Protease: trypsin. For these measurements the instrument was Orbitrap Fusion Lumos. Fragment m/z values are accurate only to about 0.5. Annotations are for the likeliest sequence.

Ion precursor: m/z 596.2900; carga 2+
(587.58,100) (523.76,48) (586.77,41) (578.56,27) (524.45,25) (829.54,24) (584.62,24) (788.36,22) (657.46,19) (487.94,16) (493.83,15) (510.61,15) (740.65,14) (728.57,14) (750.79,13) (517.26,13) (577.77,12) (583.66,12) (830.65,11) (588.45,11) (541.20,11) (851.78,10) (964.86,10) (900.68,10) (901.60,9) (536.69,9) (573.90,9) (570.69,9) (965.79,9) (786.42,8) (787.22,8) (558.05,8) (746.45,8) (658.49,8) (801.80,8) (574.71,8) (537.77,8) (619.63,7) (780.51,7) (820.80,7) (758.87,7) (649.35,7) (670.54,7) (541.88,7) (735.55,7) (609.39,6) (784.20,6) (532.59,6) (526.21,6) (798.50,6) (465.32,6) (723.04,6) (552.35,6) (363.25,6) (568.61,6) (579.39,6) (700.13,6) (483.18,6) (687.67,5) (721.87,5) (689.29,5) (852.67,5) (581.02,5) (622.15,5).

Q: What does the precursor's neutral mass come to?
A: 1190.565 Da; that is (m/z − 1.00728) times 2.

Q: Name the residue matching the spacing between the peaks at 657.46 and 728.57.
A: The match is alanine (A): gap 71.11, residue mass 71.04.

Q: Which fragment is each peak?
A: y9++ (524.45), parent-H2O++ (587.58), y5+ (657.46), y5+ M+1 (658.49), y6+ (728.57), y7+ or b8+ (829.54), y8+ (900.68)

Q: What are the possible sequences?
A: SGFATAFFTDK (prob. 0.99)

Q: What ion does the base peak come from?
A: Ion: parent-H2O++. m/z: 587.58. Corresponds to the whole peptide after loss of water.